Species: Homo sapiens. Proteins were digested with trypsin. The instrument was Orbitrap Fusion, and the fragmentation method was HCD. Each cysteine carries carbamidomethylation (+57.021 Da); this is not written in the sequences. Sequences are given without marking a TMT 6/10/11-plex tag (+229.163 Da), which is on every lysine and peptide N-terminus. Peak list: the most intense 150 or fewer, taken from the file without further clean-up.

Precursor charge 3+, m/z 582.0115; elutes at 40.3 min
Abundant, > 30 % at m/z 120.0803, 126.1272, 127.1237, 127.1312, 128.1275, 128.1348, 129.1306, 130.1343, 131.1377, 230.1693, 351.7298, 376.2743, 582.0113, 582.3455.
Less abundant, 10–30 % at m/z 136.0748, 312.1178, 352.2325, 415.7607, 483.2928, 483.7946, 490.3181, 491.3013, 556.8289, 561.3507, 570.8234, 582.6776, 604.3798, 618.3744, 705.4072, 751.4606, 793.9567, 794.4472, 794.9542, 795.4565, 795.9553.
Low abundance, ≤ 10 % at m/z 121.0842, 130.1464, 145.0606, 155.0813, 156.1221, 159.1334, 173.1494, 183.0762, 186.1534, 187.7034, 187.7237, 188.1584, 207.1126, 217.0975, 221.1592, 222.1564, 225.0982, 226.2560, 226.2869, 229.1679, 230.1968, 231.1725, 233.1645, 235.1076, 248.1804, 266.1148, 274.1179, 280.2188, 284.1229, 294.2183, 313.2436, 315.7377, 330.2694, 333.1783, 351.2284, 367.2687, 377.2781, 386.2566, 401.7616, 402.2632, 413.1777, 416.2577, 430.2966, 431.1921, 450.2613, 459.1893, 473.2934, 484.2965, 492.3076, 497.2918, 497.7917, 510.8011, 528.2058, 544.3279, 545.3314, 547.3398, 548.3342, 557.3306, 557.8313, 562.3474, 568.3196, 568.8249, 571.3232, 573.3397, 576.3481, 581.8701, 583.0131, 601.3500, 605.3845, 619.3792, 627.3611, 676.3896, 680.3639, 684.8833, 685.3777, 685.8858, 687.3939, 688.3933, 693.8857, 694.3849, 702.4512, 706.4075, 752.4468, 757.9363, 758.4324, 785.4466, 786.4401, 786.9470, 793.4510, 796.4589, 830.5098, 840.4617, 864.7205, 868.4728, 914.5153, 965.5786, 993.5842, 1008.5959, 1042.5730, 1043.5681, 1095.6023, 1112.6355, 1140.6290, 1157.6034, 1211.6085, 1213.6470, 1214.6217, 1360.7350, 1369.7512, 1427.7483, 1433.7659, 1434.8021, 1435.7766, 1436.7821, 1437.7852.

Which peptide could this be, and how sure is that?
KDQYFLDK 99%

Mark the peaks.
120.0803 → imm F
121.0842 → imm F 13C
126.1272 → reporter ion
127.1237 → reporter ion
127.1312 → reporter ion
128.1275 → reporter ion
128.1348 → reporter ion
129.1306 → reporter ion
130.1343 → reporter ion
130.1464 → reporter ion
131.1377 → reporter ion
136.0748 → imm Y
230.1693 → whole tag
231.1725 → whole tag 13C
294.2183 → b1++
351.7298 → b2++
352.2325 → b2++ 13C
376.2743 → y1
377.2781 → y1 13C
415.7607 → b3++
473.2934 → y2-H2O
491.3013 → y2
492.3076 → y2 13C
497.2918 → b4++
497.7917 → b4++ 13C
570.8234 → b5++
571.3232 → b5++ 13C
582.0113 → prec+++
582.3455 → prec+++ 13C
582.6776 → prec+++ 13C2
583.0131 → prec+++ 13C3
604.3798 → y3
605.3845 → y3 13C
627.3611 → b6++
684.8833 → b7++
702.4512 → b2
751.4606 → y4
830.5098 → b3
914.5153 → y5
965.5786 → a4
993.5842 → b4
1042.5730 → y6
1043.5681 → y6 13C
1140.6290 → b5
1157.6034 → y7

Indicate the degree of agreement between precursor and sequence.
By calculation the m/z is 582.0131, which means an error of -2.8 ppm.

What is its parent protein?
Structural maintenance of chromosomes protein 3 (SMC3, Q9UQE7), residues 106 to 113.

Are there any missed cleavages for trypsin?
The enzyme failed to cut after K1, giving a count of 1.